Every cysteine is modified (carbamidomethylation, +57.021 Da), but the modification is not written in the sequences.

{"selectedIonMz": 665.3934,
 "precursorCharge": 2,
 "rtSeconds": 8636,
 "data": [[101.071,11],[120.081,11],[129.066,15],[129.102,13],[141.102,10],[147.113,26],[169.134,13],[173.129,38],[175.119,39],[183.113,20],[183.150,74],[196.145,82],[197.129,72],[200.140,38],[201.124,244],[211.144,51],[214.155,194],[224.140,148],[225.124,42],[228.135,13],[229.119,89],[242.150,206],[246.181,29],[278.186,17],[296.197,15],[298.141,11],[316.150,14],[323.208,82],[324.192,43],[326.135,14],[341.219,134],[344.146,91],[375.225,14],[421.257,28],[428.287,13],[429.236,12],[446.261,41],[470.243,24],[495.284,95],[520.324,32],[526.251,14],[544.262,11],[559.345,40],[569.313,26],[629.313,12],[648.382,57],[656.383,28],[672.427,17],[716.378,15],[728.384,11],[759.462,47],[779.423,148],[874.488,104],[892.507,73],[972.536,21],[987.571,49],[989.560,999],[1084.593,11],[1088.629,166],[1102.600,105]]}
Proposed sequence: QLVPLMQVFVR
Probability correct: 99%
Also possible: none
Mods: none
Elemental formula: C62H104N16O14S
Mass error: +6.3 ppm
Taxon: Homo sapiens
Stretches of unproven order: Q1-L2, F9-V10
Peak assignments: 175.119 y1, 421.257 y3, 520.324 y4, 648.382 y5, 779.423 y6, 892.507 y7, 989.560 y8, 495.284 y8++, 1088.629 y9, 242.150 b2, 341.219 b3, 972.536 y8-NH3, 224.140 b2-H2O, 225.124 b2-NH3, 323.208 b3-H2O, 324.192 b3-NH3, 101.071 a1, 214.155 a2, 656.383 p-H2O++, 169.134 int. VP-CO, 183.150 int. PL-CO, 197.129 int. VP, 200.140 int. QV-CO, 211.144 int. PL, 228.135 int. QV, 470.243 int. PLMQ, 569.313 int. PLMQV, 716.378 int. PLMQVF, 120.081 imm. F

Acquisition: This one is from Homo sapiens. Recorded for this sample: material: stimulated saliva; extract: LysC and trypsin digest; method: nano-LC C18 reversed phase, Q Exactive HF, top12 DDA HCD. How were the ions fragmented? By HCD.